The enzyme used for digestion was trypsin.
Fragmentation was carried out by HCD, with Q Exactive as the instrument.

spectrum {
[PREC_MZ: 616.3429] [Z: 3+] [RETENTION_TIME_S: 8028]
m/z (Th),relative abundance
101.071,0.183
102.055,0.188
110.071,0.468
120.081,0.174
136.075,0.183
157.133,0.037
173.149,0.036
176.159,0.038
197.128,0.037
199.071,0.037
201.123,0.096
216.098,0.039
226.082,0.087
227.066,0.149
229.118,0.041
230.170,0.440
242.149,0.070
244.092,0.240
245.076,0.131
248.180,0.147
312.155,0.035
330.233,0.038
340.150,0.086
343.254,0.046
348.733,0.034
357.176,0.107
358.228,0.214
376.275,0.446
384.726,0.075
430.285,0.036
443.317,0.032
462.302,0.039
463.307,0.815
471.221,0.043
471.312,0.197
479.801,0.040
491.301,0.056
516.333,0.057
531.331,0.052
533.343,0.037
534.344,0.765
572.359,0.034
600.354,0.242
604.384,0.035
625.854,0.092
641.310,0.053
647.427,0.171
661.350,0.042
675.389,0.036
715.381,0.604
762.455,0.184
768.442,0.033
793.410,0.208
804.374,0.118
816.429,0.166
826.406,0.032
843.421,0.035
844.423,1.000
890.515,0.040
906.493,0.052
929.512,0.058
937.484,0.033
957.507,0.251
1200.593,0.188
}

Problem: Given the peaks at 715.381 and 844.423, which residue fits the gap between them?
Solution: Spacing 129.042 -> glutamate (E), residue mass 129.043.

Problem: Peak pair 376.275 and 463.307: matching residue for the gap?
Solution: The peaks are 87.032 apart, matching serine (S) with residue mass 87.032.

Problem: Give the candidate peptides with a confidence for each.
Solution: (+229.16)-QLEDELQDLASK(+229.16)
Confidence in the match: 0.99
Runners-up: none in contention

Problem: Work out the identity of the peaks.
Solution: 101.07 imm Q, 102.06 imm E, 201.12 int(DL-CO), 216.10 int(QD-CO), 227.07 int(ED-H2O), 229.12 int(DL), 230.17 whole tag, 242.15 int(LQ), 244.09 int(QD), 245.08 int(ED), 330.23 a1, 357.18 int(LQD), 358.23 b1, 376.28 y1, 443.32 a2, 463.31 y2, 471.31 b2, 516.33 y3-H2O, 534.34 y3, 572.36 a3, 600.35 b3, 647.43 y4, 715.38 b4, 762.46 y5, 816.43 a5, 826.41 b5-H2O, 844.42 b5, 890.52 y6, 929.51 a6, 957.51 b6, 1200.59 b8

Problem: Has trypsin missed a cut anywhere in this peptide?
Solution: Zero missed sites.

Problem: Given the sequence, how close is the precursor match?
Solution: m/z (calc) = 616.3436; error = -1.1 ppm.

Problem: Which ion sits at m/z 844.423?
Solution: Ion: b5. m/z: 844.423. Corresponds to the first 5 residues (QLEDE), charge 1+.